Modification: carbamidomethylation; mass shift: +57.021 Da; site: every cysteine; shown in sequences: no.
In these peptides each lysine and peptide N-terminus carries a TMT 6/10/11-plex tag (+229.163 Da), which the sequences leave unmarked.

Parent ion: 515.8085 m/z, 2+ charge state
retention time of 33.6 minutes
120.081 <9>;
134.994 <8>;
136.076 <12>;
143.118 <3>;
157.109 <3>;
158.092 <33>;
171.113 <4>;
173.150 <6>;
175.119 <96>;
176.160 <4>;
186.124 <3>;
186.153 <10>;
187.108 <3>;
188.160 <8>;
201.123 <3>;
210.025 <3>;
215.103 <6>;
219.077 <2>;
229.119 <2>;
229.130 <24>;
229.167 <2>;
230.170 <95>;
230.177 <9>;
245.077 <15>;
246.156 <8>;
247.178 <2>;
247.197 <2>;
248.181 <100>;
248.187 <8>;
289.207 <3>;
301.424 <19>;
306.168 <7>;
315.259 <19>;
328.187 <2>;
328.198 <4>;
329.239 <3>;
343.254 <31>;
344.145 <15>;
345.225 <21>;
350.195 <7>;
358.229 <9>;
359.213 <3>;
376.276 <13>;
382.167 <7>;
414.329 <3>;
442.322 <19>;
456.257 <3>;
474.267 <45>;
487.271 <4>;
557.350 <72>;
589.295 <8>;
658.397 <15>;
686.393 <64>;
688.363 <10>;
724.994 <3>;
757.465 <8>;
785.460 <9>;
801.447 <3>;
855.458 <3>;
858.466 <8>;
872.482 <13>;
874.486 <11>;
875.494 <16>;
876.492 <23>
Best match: LVDEVAR
Conf.: 0.99
Other possibilities: none in contention
Modifications: only the fixed ones | Elemental formula: C42[13C]4H80N11[15N]O14 | Monoisotopic mass: 1029.6021 Da | Cleavages seen: 6 of 6 | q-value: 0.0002 | Precursor neutral mass: 1029.602 Da | Order not shown by the fragments: none
Labelled peaks:
120.081 <9> [none];
134.994 <8> [none];
136.076 <12> [none];
143.118 <3> [int(VA-CO)];
157.109 <3> [y1-H2O];
158.092 <33> [y1-NH3];
171.113 <4> [int(VA)];
173.150 <6> [none];
175.119 <96> [y1];
176.160 <4> [none];
186.124 <3> [none];
186.153 <10> [none];
187.108 <3> [int(VD-CO)];
188.160 <8> [none];
201.123 <3> [int(EV-CO)];
210.025 <3> [none];
215.103 <6> [int(VD)];
219.077 <2> [none];
229.119 <2> [int(EV)];
229.130 <24> [y2-NH3];
229.167 <2> [none];
230.170 <95> [cleaved tag];
230.177 <9> [none];
245.077 <15> [int(DE)];
246.156 <8> [y2];
247.178 <2> [none];
247.197 <2> [none];
248.181 <100> [none];
248.187 <8> [none];
289.207 <3> [none];
301.424 <19> [none];
306.168 <7> [none];
315.259 <19> [a1];
328.187 <2> [none];
328.198 <4> [y3-NH3];
329.239 <3> [none];
343.254 <31> [b1];
344.145 <15> [int(VDE)];
345.225 <21> [y3];
350.195 <7> [none];
358.229 <9> [none];
359.213 <3> [none];
376.276 <13> [none];
382.167 <7> [none];
414.329 <3> [a2];
442.322 <19> [b2];
456.257 <3> [y4-H2O];
474.267 <45> [y4];
487.271 <4> [none];
557.350 <72> [b3];
589.295 <8> [y5];
658.397 <15> [a4];
686.393 <64> [b4];
688.363 <10> [y6];
724.994 <3> [none];
757.465 <8> [a5];
785.460 <9> [b5];
801.447 <3> [none];
855.458 <3> [none];
858.466 <8> [none];
872.482 <13> [none];
874.486 <11> [none];
875.494 <16> [none];
876.492 <23> [none]

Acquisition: Sample source (organism): Mus musculus. Protease for the digest: trypsin. Instrument = Q Exactive HF; fragmentation = HCD.